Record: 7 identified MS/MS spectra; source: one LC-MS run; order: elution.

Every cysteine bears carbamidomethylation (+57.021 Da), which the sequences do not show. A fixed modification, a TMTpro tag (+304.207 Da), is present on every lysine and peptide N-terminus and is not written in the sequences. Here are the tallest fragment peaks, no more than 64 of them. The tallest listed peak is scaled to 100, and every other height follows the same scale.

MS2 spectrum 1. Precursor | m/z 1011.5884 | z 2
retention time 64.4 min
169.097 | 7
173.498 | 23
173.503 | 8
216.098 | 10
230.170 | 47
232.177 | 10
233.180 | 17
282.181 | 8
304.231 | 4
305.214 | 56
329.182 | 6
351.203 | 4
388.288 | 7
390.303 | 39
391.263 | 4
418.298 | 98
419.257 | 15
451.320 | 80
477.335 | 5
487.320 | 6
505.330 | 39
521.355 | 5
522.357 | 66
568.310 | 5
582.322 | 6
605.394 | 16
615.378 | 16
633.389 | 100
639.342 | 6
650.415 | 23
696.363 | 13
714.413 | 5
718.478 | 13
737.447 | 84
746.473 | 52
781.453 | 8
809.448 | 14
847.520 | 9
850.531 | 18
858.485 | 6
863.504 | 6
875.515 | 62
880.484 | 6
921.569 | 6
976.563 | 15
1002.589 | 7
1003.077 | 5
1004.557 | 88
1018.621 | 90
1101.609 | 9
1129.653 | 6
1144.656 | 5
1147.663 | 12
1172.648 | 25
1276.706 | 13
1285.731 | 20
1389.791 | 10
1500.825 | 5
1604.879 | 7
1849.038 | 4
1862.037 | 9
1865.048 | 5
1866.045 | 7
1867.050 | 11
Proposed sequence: LSQIEEPAISQAK 0.99
Bond coverage: 12 of 12 | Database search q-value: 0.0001
Fragment annotation:
169.097 | 7 = internal PA
173.498 | 23 = ?
173.503 | 8 = ?
216.098 | 10 = internal SQ
230.170 | 47 = ?
232.177 | 10 = ?
233.180 | 17 = ?
282.181 | 8 = internal PAI
304.231 | 4 = ?
305.214 | 56 = whole tag
329.182 | 6 = internal SQI
351.203 | 4 = ?
388.288 | 7 = ?
390.303 | 39 = a1
391.263 | 4 = ?
418.298 | 98 = b1
419.257 | 15 = ?
451.320 | 80 = y1
477.335 | 5 = a2
487.320 | 6 = b2-H2O
505.330 | 39 = b2
521.355 | 5 = ?
522.357 | 66 = y2
568.310 | 5 = internal PAISQA
582.322 | 6 = ?
605.394 | 16 = a3
615.378 | 16 = b3-H2O
633.389 | 100 = b3
639.342 | 6 = ?
650.415 | 23 = y3
696.363 | 13 = ?
714.413 | 5 = ?
718.478 | 13 = a4
737.447 | 84 = y4
746.473 | 52 = b4
781.453 | 8 = ?
809.448 | 14 = ?
847.520 | 9 = a5
850.531 | 18 = y5
858.485 | 6 = b5-NH3
863.504 | 6 = ?
875.515 | 62 = b5
880.484 | 6 = ?
921.569 | 6 = y6
976.563 | 15 = a6
1002.589 | 7 = prec-H2O(2+)
1003.077 | 5 = prec-NH3(2+)
1004.557 | 88 = b6
1018.621 | 90 = y7
1101.609 | 9 = b7
1129.653 | 6 = y8-H2O
1144.656 | 5 = a8
1147.663 | 12 = y8
1172.648 | 25 = b8
1276.706 | 13 = y9
1285.731 | 20 = b9
1389.791 | 10 = y10
1500.825 | 5 = b11
1604.879 | 7 = y12
1849.038 | 4 = ?
1862.037 | 9 = ?
1865.048 | 5 = ?
1866.045 | 7 = ?
1867.050 | 11 = ?

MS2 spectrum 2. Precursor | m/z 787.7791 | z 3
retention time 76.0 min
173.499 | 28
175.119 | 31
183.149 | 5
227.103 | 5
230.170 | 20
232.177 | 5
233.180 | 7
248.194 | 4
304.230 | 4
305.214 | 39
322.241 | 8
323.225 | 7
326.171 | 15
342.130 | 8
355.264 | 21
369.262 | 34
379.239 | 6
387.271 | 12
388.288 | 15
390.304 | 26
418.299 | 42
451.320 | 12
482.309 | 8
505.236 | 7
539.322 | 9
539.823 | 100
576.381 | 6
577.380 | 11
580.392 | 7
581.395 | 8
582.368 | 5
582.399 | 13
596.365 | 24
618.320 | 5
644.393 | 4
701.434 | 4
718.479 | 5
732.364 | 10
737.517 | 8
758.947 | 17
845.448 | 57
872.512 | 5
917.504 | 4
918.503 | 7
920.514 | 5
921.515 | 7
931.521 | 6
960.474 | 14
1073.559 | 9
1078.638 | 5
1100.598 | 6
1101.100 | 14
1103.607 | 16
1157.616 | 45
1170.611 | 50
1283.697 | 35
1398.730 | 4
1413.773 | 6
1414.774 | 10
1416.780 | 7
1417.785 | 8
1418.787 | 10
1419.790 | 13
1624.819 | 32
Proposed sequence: KPEDIPLDINLSNER 0.99
Bond coverage: 11 of 14 | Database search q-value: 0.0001
Fragment annotation:
173.499 | 28 = ?
175.119 | 31 = y1
183.149 | 5 = ?
227.103 | 5 = internal PE
230.170 | 20 = ?
232.177 | 5 = ?
233.180 | 7 = ?
248.194 | 4 = ?
304.230 | 4 = ?
305.214 | 39 = whole tag
322.241 | 8 = ?
323.225 | 7 = ?
326.171 | 15 = internal DIP
342.130 | 8 = internal PED
355.264 | 21 = ?
369.262 | 34 = b1(2+)
379.239 | 6 = ?
387.271 | 12 = ?
388.288 | 15 = ?
390.304 | 26 = ?
418.299 | 42 = ?
451.320 | 12 = ?
482.309 | 8 = b3(2+)
505.236 | 7 = y4
539.322 | 9 = ?
539.823 | 100 = b4(2+)
576.381 | 6 = ?
577.380 | 11 = ?
580.392 | 7 = ?
581.395 | 8 = ?
582.368 | 5 = ?
582.399 | 13 = ?
596.365 | 24 = b5(2+)
618.320 | 5 = y5
644.393 | 4 = ?
701.434 | 4 = b7(2+)
718.479 | 5 = ?
732.364 | 10 = y6
737.517 | 8 = b1
758.947 | 17 = b8(2+)
845.448 | 57 = y7
872.512 | 5 = b10(2+)
917.504 | 4 = ?
918.503 | 7 = ?
920.514 | 5 = ?
921.515 | 7 = ?
931.521 | 6 = ?
960.474 | 14 = y8
1073.559 | 9 = y9
1078.638 | 5 = b4
1100.598 | 6 = ?
1101.100 | 14 = ?
1103.607 | 16 = ?
1157.616 | 45 = ?
1170.611 | 50 = y10
1283.697 | 35 = y11
1398.730 | 4 = y12
1413.773 | 6 = ?
1414.774 | 10 = ?
1416.780 | 7 = ?
1417.785 | 8 = ?
1418.787 | 10 = ?
1419.790 | 13 = ?
1624.819 | 32 = y14

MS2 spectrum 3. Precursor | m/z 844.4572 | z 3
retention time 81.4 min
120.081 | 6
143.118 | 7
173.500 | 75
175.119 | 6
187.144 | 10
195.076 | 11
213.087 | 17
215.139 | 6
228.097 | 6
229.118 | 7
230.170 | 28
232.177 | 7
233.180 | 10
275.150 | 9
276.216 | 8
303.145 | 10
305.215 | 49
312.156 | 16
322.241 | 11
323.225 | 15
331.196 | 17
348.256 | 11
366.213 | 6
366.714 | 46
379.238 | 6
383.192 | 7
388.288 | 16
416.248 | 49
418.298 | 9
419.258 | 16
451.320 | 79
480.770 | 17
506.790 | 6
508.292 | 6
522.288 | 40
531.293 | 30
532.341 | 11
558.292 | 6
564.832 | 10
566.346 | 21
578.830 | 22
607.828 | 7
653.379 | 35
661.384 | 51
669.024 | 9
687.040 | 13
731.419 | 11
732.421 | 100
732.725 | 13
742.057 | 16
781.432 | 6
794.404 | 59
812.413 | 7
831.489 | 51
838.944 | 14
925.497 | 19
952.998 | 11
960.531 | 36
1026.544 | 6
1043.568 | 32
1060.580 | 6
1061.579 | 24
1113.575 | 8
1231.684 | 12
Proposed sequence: NLEAVETLGSTSVICSDK 0.99
Bond coverage: 11 of 17 | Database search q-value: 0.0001
Fragment annotation:
120.081 | 6 = ?
143.118 | 7 = ?
173.500 | 75 = ?
175.119 | 6 = ?
187.144 | 10 = ?
195.076 | 11 = ?
213.087 | 17 = ?
215.139 | 6 = ?
228.097 | 6 = ?
229.118 | 7 = ?
230.170 | 28 = ?
232.177 | 7 = ?
233.180 | 10 = ?
275.150 | 9 = ?
276.216 | 8 = ?
303.145 | 10 = ?
305.215 | 49 = whole tag
312.156 | 16 = ?
322.241 | 11 = ?
323.225 | 15 = ?
331.196 | 17 = ?
348.256 | 11 = ?
366.213 | 6 = ?
366.714 | 46 = ?
379.238 | 6 = ?
383.192 | 7 = ?
388.288 | 16 = ?
416.248 | 49 = ?
418.298 | 9 = ?
419.258 | 16 = b1
451.320 | 79 = y1
480.770 | 17 = ?
506.790 | 6 = ?
508.292 | 6 = ?
522.288 | 40 = ?
531.293 | 30 = ?
532.341 | 11 = b2
558.292 | 6 = ?
564.832 | 10 = ?
566.346 | 21 = y2
578.830 | 22 = ?
607.828 | 7 = ?
653.379 | 35 = y3
661.384 | 51 = b3
669.024 | 9 = ?
687.040 | 13 = ?
731.419 | 11 = ?
732.421 | 100 = b4
732.725 | 13 = ?
742.057 | 16 = ?
781.432 | 6 = ?
794.404 | 59 = ?
812.413 | 7 = ?
831.489 | 51 = b5
838.944 | 14 = ?
925.497 | 19 = ?
952.998 | 11 = ?
960.531 | 36 = b6
1026.544 | 6 = ?
1043.568 | 32 = b7-H2O
1060.580 | 6 = ?
1061.579 | 24 = b7
1113.575 | 8 = ?
1231.684 | 12 = b9

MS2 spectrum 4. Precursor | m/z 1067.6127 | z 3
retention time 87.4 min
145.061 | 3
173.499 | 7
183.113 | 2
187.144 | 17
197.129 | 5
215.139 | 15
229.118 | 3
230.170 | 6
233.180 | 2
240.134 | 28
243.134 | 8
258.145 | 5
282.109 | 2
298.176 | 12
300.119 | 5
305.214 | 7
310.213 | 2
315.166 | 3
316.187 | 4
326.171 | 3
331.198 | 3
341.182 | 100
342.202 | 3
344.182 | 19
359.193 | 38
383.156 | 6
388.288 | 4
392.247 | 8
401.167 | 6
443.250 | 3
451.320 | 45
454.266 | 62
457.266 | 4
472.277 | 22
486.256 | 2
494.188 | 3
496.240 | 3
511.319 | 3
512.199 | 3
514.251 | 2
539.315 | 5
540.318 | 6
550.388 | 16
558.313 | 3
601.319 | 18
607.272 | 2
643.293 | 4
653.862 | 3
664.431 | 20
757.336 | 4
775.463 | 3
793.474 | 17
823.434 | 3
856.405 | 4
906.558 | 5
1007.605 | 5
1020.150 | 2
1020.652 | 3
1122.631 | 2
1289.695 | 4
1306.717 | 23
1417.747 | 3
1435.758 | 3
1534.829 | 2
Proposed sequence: TLTGKTITLEVEPSDTIENVK 0.90
Bond coverage: 10 of 20 | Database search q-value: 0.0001
Fragment annotation:
145.061 | 3 = ?
173.499 | 7 = ?
183.113 | 2 = ?
187.144 | 17 = ?
197.129 | 5 = ?
215.139 | 15 = ?
229.118 | 3 = ?
230.170 | 6 = ?
233.180 | 2 = ?
240.134 | 28 = ?
243.134 | 8 = ?
258.145 | 5 = ?
282.109 | 2 = internal PSD-H2O
298.176 | 12 = internal TIT-H2O
300.119 | 5 = internal PSD
305.214 | 7 = whole tag
310.213 | 2 = ?
315.166 | 3 = ?
316.187 | 4 = internal TIT
326.171 | 3 = internal VEP
331.198 | 3 = ?
341.182 | 100 = ?
342.202 | 3 = internal LEV
344.182 | 19 = internal TLE
359.193 | 38 = ?
383.156 | 6 = ?
388.288 | 4 = ?
392.247 | 8 = ?
401.167 | 6 = internal PSDT
443.250 | 3 = internal TLEV
451.320 | 45 = y1
454.266 | 62 = ?
457.266 | 4 = internal ITLE
472.277 | 22 = ?
486.256 | 2 = ?
494.188 | 3 = ?
496.240 | 3 = ?
511.319 | 3 = ?
512.199 | 3 = ?
514.251 | 2 = internal PSDTI
539.315 | 5 = ?
540.318 | 6 = ?
550.388 | 16 = y2
558.313 | 3 = ?
601.319 | 18 = ?
607.272 | 2 = ?
643.293 | 4 = internal PSDTIE
653.862 | 3 = y9(2+)
664.431 | 20 = y3
757.336 | 4 = ?
775.463 | 3 = y4-H2O
793.474 | 17 = y4
823.434 | 3 = y12-H2O(2+)
856.405 | 4 = ?
906.558 | 5 = y5
1007.605 | 5 = y6
1020.150 | 2 = ?
1020.652 | 3 = ?
1122.631 | 2 = y7
1289.695 | 4 = y9-NH3
1306.717 | 23 = y9
1417.747 | 3 = y10-H2O
1435.758 | 3 = y10
1534.829 | 2 = y11

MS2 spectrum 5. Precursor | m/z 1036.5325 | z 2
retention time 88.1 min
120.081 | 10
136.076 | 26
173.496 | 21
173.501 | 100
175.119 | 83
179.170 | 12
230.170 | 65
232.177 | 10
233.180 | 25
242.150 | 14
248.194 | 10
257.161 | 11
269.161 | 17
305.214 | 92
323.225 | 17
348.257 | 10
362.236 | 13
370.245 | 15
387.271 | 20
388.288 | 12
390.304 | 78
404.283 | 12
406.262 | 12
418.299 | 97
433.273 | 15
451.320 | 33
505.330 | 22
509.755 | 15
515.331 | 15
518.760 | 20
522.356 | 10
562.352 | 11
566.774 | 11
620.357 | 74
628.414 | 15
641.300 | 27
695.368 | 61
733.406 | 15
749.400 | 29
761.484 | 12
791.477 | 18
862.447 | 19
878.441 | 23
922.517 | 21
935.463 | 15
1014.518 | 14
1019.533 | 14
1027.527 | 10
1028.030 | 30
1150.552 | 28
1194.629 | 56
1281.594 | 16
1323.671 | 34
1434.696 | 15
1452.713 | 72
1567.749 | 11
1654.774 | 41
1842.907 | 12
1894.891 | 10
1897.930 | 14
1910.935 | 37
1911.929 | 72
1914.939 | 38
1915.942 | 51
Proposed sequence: LSDEEGTNMYLQLVR 0.99
Bond coverage: 12 of 14 | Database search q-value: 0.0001
Fragment annotation:
120.081 | 10 = ?
136.076 | 26 = Imm-Y
173.496 | 21 = ?
173.501 | 100 = ?
175.119 | 83 = y1
179.170 | 12 = ?
230.170 | 65 = ?
232.177 | 10 = ?
233.180 | 25 = ?
242.150 | 14 = internal LQ
248.194 | 10 = ?
257.161 | 11 = y2-NH3
269.161 | 17 = ?
305.214 | 92 = whole tag
323.225 | 17 = ?
348.257 | 10 = ?
362.236 | 13 = ?
370.245 | 15 = y3-NH3
387.271 | 20 = y3
388.288 | 12 = ?
390.304 | 78 = a1
404.283 | 12 = ?
406.262 | 12 = ?
418.299 | 97 = b1
433.273 | 15 = ?
451.320 | 33 = ?
505.330 | 22 = b2
509.755 | 15 = ?
515.331 | 15 = y4
518.760 | 20 = ?
522.356 | 10 = ?
562.352 | 11 = ?
566.774 | 11 = ?
620.357 | 74 = b3
628.414 | 15 = y5
641.300 | 27 = ?
695.368 | 61 = ?
733.406 | 15 = ?
749.400 | 29 = b4
761.484 | 12 = ?
791.477 | 18 = y6
862.447 | 19 = ?
878.441 | 23 = b5
922.517 | 21 = y7
935.463 | 15 = b6
1014.518 | 14 = ?
1019.533 | 14 = y8-NH3
1027.527 | 10 = prec-H2O(2+)
1028.030 | 30 = prec-NH3(2+)
1150.552 | 28 = b8
1194.629 | 56 = y10
1281.594 | 16 = b9
1323.671 | 34 = y11
1434.696 | 15 = y12-H2O
1452.713 | 72 = y12
1567.749 | 11 = y13
1654.774 | 41 = y14
1842.907 | 12 = ?
1894.891 | 10 = ?
1897.930 | 14 = ?
1910.935 | 37 = ?
1911.929 | 72 = ?
1914.939 | 38 = ?
1915.942 | 51 = ?

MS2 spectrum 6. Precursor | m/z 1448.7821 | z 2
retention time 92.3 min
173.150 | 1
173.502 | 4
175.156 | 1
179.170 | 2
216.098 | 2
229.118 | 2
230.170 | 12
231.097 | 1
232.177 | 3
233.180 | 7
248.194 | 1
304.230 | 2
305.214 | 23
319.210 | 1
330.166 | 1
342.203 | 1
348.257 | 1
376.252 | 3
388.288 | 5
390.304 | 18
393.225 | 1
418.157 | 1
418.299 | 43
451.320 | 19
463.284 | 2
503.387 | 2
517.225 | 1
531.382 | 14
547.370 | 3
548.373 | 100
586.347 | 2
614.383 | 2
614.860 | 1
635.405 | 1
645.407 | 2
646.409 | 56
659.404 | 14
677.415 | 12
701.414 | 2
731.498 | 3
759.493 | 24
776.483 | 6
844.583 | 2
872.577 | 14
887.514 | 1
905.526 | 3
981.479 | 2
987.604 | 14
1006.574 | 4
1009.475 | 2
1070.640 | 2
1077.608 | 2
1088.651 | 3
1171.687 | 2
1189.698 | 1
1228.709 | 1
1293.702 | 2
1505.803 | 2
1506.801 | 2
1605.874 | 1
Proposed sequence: IIDIIDTTGSGDVNTATEVEPK 0.99
Bond coverage: 17 of 21 | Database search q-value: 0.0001
Fragment annotation:
173.150 | 1 = ?
173.502 | 4 = ?
175.156 | 1 = ?
179.170 | 2 = ?
216.098 | 2 = internal NT
229.118 | 2 = internal ID
230.170 | 12 = ?
231.097 | 1 = internal TE
232.177 | 3 = ?
233.180 | 7 = ?
248.194 | 1 = ?
304.230 | 2 = ?
305.214 | 23 = whole tag
319.210 | 1 = ?
330.166 | 1 = internal IDT
342.203 | 1 = internal IDI
348.257 | 1 = ?
376.252 | 3 = ?
388.288 | 5 = ?
390.304 | 18 = a1
393.225 | 1 = ?
418.157 | 1 = ?
418.299 | 43 = b1
451.320 | 19 = y1
463.284 | 2 = ?
503.387 | 2 = a2
517.225 | 1 = ?
531.382 | 14 = b2
547.370 | 3 = ?
548.373 | 100 = y2
586.347 | 2 = ?
614.383 | 2 = ?
614.860 | 1 = ?
635.405 | 1 = ?
645.407 | 2 = ?
646.409 | 56 = b3
659.404 | 14 = y3-H2O
677.415 | 12 = y3
701.414 | 2 = ?
731.498 | 3 = a4
759.493 | 24 = b4
776.483 | 6 = y4
844.583 | 2 = a5
872.577 | 14 = b5
887.514 | 1 = y5-H2O
905.526 | 3 = y5
981.479 | 2 = ?
987.604 | 14 = b6
1006.574 | 4 = y6
1009.475 | 2 = ?
1070.640 | 2 = b7-H2O
1077.608 | 2 = y7
1088.651 | 3 = b7
1171.687 | 2 = b8-H2O
1189.698 | 1 = b8
1228.709 | 1 = b9-H2O
1293.702 | 2 = ?
1505.803 | 2 = b12
1506.801 | 2 = y11
1605.874 | 1 = ?

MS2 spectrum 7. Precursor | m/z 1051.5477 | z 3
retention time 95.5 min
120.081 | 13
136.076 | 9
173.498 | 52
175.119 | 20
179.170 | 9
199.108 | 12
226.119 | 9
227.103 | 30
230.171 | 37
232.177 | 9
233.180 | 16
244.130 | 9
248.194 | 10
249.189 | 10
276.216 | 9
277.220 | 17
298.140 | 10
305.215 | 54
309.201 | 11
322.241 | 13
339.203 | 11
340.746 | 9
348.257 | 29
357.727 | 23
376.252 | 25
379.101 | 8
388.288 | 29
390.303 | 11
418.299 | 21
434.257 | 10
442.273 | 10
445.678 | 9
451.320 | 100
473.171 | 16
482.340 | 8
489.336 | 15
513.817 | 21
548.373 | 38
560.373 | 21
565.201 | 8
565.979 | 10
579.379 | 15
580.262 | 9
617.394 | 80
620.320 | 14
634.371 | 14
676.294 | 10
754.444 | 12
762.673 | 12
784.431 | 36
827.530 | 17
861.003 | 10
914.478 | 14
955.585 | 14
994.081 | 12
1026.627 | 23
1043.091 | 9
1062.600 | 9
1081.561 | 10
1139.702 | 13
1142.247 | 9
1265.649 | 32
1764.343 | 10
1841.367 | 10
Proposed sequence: ALAGPLQAIPEMDFEPSPAEPLGNVER 0.90
Bond coverage: 12 of 26 | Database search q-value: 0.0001
Fragment annotation:
120.081 | 13 = Imm-F
136.076 | 9 = ?
173.498 | 52 = ?
175.119 | 20 = y1
179.170 | 9 = ?
199.108 | 12 = ?
226.119 | 9 = internal AGP
227.103 | 30 = ?
230.171 | 37 = ?
232.177 | 9 = ?
233.180 | 16 = ?
244.130 | 9 = ?
248.194 | 10 = ?
249.189 | 10 = ?
276.216 | 9 = ?
277.220 | 17 = ?
298.140 | 10 = internal PAE
305.215 | 54 = whole tag
309.201 | 11 = ?
322.241 | 13 = ?
339.203 | 11 = internal PLQ
340.746 | 9 = ?
348.257 | 29 = a1
357.727 | 23 = ?
376.252 | 25 = b1
379.101 | 8 = ?
388.288 | 29 = ?
390.303 | 11 = ?
418.299 | 21 = ?
434.257 | 10 = ?
442.273 | 10 = ?
445.678 | 9 = ?
451.320 | 100 = ?
473.171 | 16 = internal PEMD
482.340 | 8 = ?
489.336 | 15 = b2
513.817 | 21 = ?
548.373 | 38 = ?
560.373 | 21 = b3
565.201 | 8 = ?
565.979 | 10 = ?
579.379 | 15 = ?
580.262 | 9 = ?
617.394 | 80 = b4
620.320 | 14 = ?
634.371 | 14 = ?
676.294 | 10 = ?
754.444 | 12 = ?
762.673 | 12 = ?
784.431 | 36 = y7
827.530 | 17 = b6
861.003 | 10 = ?
914.478 | 14 = ?
955.585 | 14 = b7
994.081 | 12 = ?
1026.627 | 23 = b8
1043.091 | 9 = ?
1062.600 | 9 = ?
1081.561 | 10 = y10
1139.702 | 13 = b9
1142.247 | 9 = ?
1265.649 | 32 = y12
1764.343 | 10 = ?
1841.367 | 10 = ?

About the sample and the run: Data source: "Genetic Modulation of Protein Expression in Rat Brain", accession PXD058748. Organism(s): Rattus norvegicus. Conditions of this sample: material: whole brain. Proteins were cut into peptides with trypsin. Instrument = Orbitrap Fusion; fragmentation = HCD.